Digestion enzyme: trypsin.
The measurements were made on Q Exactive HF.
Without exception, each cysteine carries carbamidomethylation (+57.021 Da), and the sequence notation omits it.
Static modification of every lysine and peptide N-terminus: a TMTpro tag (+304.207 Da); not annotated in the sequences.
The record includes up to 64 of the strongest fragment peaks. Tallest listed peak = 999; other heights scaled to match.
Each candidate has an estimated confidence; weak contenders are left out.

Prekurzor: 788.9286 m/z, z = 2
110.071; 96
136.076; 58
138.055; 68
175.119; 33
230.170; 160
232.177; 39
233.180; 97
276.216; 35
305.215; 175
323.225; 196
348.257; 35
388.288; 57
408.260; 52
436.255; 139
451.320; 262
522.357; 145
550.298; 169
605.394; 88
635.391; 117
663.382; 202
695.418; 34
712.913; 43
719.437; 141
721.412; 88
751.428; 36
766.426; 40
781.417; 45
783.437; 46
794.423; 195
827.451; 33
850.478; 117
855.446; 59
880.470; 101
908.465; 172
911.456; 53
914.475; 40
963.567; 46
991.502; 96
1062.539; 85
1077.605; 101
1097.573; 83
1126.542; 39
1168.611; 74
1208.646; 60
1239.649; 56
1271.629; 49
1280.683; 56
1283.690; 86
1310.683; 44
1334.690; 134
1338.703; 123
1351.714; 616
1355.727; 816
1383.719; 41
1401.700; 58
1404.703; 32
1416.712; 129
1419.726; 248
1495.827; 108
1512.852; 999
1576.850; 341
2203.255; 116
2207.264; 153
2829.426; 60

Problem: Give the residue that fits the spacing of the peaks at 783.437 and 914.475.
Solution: Gap of 131.038 observed, consistent with residue mass 131.040 for methionine (M).

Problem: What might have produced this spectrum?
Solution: MNLMNM[+15.9949]AK
Probability: 0.99

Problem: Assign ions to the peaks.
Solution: prec (1576.850) | y1 (451.320) | b3 (663.382) | b4 (794.423) | tag ion (305.215) | b5 (908.465) | b2 (550.298) | y2 (522.357) | y4-CH4SO (719.437) | b1 (436.255) | y5-CH4SO (850.478) | a3 (635.391) | a5 (880.470) | y7-CH4SO (1077.605) | b6-CH4SO (991.502) | y3-CH4SO (605.394) | b7-CH4SO (1062.539) | a1 (408.260) | y4 (783.437) | y6-CH4SO (963.567) | y5 (914.475) | a4 (766.426) | b7 (1126.542)

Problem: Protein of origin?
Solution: Protein RUFY3 (Rufy3, Q5FVJ0), residues 70 to 77.